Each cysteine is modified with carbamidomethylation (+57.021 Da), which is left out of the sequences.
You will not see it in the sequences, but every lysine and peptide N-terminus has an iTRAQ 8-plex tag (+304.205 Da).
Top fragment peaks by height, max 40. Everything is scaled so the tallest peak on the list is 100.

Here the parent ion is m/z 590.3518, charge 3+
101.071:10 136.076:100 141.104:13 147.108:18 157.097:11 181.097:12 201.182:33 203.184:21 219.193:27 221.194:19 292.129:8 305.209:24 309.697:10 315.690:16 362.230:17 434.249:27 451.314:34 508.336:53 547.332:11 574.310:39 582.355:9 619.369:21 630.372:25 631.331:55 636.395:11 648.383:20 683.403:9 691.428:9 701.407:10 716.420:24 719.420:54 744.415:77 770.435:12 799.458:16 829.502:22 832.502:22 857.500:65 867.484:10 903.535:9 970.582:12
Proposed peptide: GPN[+0.9840]GLLIYQGK, probability 98%
Mods: deamidation on N3; Molecular formula: C67[13C]14H133N19[15N]2O22; Intensity explained: 59%; Bond coverage: 9 of 10; Observed mass: 1768.034 Da; Order not fixed by the main ion series: P2-N3
Assignments:
| m/z | ion |
|---|---|
| 451.314 | y1 |
| 508.336 | y2 |
| 636.395 | y3 |
| 799.458 | y4 |
| 362.230 | b1 |
| 574.310 | b3 |
| 631.331 | b4 |
| 744.415 | b5 |
| 857.500 | b6 |
| 970.582 | b7 |
| 619.369 | y3-NH3 |
| 716.420 | a5 |
| 829.502 | a6 |
| 292.129 | YQ internal |
| 101.071 | imm Q |
| 136.076 | imm Y |
| 305.209 | tag ion |

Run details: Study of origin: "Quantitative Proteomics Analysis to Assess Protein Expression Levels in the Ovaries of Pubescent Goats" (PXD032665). organism=Capra hircus. Recorded for this sample: strain: Anhui white goat; material: ovary; itraq mix: prepubertal and pubertal ovaries. For digestion, trypsin was used. The peptides were measured on Q Exactive HF.